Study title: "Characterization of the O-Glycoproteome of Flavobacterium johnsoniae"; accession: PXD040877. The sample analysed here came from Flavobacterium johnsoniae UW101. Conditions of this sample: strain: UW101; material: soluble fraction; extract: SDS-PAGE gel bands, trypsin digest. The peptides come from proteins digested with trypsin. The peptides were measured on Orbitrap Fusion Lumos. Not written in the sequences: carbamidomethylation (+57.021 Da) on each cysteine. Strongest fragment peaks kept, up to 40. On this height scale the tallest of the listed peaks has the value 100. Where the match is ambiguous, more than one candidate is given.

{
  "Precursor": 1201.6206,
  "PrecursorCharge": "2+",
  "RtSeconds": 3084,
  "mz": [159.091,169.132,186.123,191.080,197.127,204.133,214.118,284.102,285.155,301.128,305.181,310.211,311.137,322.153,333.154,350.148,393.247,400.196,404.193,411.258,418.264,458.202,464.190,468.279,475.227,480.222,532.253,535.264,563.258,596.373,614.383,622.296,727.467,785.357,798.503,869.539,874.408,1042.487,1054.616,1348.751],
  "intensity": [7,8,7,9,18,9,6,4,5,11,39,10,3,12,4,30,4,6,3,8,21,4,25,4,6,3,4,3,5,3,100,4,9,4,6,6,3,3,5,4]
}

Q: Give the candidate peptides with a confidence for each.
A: YWNVAGSLYFFGQAAIPVITGK (almost certain, 99%)

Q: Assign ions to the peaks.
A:
159.09 → imm W
169.13 → internal-PV-28
186.12 → y2-18
197.13 → internal-PV
204.13 → y2
214.12 → internal-NV
285.16 → internal-NVA
301.13 → internal-WN
305.18 → y3
310.21 → internal-IPV
311.14 → internal-YF
322.15 → a2
333.15 → internal-FGQ
350.15 → b2
400.20 → internal-WNV
404.19 → internal-FGQA
411.26 → internal-PVIT
418.26 → y4
458.20 → internal-YFF
464.19 → b3
468.28 → internal-PVITG
480.22 → internal-FFGQ
535.26 → a4
563.26 → b4
596.37 → y6-18
614.38 → y6
727.47 → y7
798.50 → y8
869.54 → y9
874.41 → b8-17
1054.62 → y11
1348.75 → y13

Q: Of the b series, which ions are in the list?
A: b2, b3 and b4.

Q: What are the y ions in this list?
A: y2, y3, y4, y6, y7, y8, y9, y11 and y13.